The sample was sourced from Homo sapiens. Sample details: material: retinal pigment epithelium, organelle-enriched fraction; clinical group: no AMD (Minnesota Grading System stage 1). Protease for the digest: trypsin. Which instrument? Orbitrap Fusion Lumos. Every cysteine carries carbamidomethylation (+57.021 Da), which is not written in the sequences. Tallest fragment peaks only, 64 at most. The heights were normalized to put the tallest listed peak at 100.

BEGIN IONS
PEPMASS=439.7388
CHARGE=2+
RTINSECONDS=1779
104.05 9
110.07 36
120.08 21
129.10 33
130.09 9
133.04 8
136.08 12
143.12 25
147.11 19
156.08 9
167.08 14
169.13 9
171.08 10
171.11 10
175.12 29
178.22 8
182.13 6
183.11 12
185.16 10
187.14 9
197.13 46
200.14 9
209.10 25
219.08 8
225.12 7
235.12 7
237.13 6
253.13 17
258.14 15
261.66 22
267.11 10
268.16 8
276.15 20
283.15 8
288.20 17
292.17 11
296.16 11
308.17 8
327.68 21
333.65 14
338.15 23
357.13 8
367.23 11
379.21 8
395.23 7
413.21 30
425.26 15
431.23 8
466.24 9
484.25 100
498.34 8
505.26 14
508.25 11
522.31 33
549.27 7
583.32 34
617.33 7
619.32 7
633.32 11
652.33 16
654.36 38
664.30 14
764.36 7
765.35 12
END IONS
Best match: [Gln->pyro-Glu]-QLAVAHEK, probability 99%
Mods: cyclisation to pyroglutamate on the N-terminus
Formula: C39H63N11O12
Species: Homo sapiens
Order not shown by the fragments: Q1-L2
Peak labels:
110.07,immonium H
129.10,y1-H2O
130.09,y1-NH3
143.12,int. AV-CO
147.11,y1
171.11,int. AV
197.13,a2
209.10,int. AH
225.12,b2
258.14,y2-H2O
267.11,int. HE
268.16,a3
276.15,y2
292.17,y5++
296.16,b3
308.17,int. VAH
327.68,y6++
338.15,int. AHE
367.23,a4
395.23,b4
413.21,y3
431.23,p-NH3++
466.24,y4-H2O
484.25,y4
583.32,y5
654.36,y6